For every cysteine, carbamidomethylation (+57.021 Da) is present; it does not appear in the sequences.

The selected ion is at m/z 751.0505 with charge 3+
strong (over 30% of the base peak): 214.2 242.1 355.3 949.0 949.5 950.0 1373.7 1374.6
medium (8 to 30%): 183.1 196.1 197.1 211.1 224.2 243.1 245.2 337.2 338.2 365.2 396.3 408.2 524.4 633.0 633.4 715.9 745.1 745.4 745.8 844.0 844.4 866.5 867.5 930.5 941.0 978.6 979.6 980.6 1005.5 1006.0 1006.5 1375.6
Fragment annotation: {"183.1": "y3^2+", "214.2": "a2", "224.2": "b2-18", "242.1": "b2", "337.2": "b3-18", "355.3": "b3", "365.2": "y3", "633.0": "y16^3+", "745.4": "prec-18^3+", "844.0": "y14^2+", "930.5": "y7", "949.0": "y16^2+", "978.6": "b17-18^2+", "1005.5": "y17^2+", "1373.7": "y11", "1374.6": "y11 M+1"}
Top candidate: QLLPIANKPMSQYCIESMK
Match confidence: 90%
Modified residues: only the fixed ones
Explained intensity: 49%
Cleavages seen: 6 of 18
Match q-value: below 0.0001
Neutral mass: 2250.130 Da

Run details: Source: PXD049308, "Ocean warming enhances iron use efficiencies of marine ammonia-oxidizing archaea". Source organism: Nitrosopumilus maritimus SCM1. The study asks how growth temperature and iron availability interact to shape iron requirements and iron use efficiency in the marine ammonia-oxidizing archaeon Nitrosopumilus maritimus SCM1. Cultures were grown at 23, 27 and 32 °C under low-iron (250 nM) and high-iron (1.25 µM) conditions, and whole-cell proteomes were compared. Conditions of this sample: strain: SCM1; material: whole cells; medium: trace metal clean medium with 1 mM ammonia. Digestion was done with trypsin. Run on Orbitrap Fusion. Expect fragment mass errors of up to 0.5 m/z.